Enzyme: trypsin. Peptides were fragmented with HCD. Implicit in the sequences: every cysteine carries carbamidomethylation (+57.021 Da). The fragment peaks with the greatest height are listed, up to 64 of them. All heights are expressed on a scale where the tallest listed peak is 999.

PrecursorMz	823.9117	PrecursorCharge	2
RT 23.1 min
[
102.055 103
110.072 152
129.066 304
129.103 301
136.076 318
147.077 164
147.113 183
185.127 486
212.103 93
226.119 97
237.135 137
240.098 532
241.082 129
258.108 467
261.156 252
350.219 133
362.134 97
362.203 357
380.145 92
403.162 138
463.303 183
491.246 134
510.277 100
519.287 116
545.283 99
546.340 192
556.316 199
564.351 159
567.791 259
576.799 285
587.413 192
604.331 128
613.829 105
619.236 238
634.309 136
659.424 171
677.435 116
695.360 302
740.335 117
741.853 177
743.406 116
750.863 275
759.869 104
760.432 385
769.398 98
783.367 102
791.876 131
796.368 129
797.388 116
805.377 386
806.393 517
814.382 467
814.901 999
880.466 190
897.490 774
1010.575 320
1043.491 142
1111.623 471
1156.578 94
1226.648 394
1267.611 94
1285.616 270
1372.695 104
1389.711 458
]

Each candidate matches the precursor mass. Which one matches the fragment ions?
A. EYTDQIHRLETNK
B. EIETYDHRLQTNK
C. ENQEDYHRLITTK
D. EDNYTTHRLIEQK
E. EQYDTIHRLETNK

Option E.

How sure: confident
Fragment annotation:
y1 147.113
y2 261.156
y3 362.203
y4 491.246
y5 604.331
y6 760.432
y7 897.490
y8 1010.575
y9 1111.623
y9²⁺ 556.316
y10 1226.648
y10²⁺ 613.829
y11 1389.711
y11²⁺ 695.360
b2 258.108
b8 1043.491
b9 1156.578
b10 1285.616
b12²⁺ 750.863
y1-H2O 129.103
y6-NH3 743.406
y7-NH3 880.466
y11-NH3 1372.695
b2-H2O 240.098
b2-NH3 241.082
b3-H2O 403.162
b5-H2O 619.236
b10-H2O 1267.611
b10-H2O²⁺ 634.309
b12-H2O²⁺ 741.853
a1 102.055
parent-H2O²⁺ 814.901
internal-YDT-H2O 362.134
internal-YDT 380.145
Imm-H 110.072
Imm-Y 136.076